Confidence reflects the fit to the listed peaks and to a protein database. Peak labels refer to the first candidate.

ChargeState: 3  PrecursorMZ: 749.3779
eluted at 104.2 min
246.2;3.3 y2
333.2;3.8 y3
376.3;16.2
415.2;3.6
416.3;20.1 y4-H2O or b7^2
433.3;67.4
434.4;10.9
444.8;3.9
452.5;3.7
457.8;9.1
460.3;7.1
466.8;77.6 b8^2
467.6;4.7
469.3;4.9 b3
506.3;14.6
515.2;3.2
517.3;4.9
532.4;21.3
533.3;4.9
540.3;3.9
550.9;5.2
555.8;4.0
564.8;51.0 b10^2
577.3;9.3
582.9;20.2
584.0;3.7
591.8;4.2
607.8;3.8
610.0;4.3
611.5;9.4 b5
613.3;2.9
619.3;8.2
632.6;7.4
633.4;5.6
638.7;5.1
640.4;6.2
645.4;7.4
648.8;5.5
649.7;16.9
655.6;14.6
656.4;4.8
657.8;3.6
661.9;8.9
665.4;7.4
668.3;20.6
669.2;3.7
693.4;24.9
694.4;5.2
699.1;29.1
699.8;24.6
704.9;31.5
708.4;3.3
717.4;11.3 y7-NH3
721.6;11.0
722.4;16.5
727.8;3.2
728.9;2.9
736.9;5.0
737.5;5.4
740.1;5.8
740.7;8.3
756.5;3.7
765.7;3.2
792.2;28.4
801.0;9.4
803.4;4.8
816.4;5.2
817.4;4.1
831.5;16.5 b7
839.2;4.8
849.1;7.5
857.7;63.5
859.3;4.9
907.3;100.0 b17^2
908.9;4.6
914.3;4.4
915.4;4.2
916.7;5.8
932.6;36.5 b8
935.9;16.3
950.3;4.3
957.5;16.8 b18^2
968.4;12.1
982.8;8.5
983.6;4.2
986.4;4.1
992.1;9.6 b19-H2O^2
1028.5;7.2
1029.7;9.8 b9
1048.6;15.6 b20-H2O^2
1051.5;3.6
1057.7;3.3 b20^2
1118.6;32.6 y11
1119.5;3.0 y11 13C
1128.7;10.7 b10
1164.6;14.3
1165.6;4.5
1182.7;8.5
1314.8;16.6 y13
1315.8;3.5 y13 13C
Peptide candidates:
1) (+229.16)-APAAAGYTPVPASENADTSIN | 0.90
Formula: C94[13C]4H153N24[15N]O35 | Mass error: +2.4 ppm | Matched intensity: 37% | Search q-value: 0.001 | Source protein: MFS transporter (PAPYR_7197, A0ABQ8UI42) | Protein positions: 516-536 | Protein's organism: Paratrimastix pyriformis | Peptide ends: one end was not made by the enzyme | Stretches of unproven order: A1-A3, G6-Y7, P11-D17

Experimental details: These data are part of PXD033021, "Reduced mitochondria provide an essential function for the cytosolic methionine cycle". The origin of the sample is Paratrimastix pyriformis. Conditions of this sample: material: cells; tmt channels: differential centrifugation subcellular fractions (LOPIT). Digestion protease: trypsin. How were the spectra acquired? On Orbitrap Fusion, using CID. The fragment scans are low resolution (about ±0.5 m/z).